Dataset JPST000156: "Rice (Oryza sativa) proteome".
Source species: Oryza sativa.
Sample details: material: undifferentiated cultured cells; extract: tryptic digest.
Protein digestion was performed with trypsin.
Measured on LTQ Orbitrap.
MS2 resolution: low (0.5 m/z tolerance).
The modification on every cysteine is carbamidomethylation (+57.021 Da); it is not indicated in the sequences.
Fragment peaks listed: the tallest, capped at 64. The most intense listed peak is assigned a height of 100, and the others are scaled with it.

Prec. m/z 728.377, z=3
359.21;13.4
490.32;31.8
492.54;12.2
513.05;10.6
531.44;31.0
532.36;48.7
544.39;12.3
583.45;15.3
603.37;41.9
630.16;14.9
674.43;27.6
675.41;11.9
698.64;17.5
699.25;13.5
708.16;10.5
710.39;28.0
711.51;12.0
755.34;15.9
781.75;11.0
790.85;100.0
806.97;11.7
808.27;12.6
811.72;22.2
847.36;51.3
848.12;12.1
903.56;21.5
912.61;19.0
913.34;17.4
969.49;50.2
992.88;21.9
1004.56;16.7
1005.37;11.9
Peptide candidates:
- VVFFTNSGTEANELALMIAR | 0.90
PTMs: none
Molecular formula: C97H155N25O30S
Matched intensity: 53%
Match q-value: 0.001
Neutral mass: 2182.109 Da
Assignments:
359.21;13.4 <y3>
490.32;31.8 <y4>
492.54;12.2 <?>
513.05;10.6 <?>
531.44;31.0 <?>
532.36;48.7 <?>
544.39;12.3 <?>
583.45;15.3 <?>
603.37;41.9 <y5>
630.16;14.9 <?>
674.43;27.6 <y6>
675.41;11.9 <y6 isotope>
698.64;17.5 <?>
699.25;13.5 <b13++>
708.16;10.5 <?>
710.39;28.0 <?>
711.51;12.0 <?>
755.34;15.9 <b14++>
781.75;11.0 <?>
790.85;100.0 <b15++>
806.97;11.7 <?>
808.27;12.6 <?>
811.72;22.2 <?>
847.36;51.3 <b16++>
848.12;12.1 <?>
903.56;21.5 <?>
912.61;19.0 <?>
913.34;17.4 <b17++>
969.49;50.2 <b18++>
992.88;21.9 <y18++>
1004.56;16.7 <?>
1005.37;11.9 <?>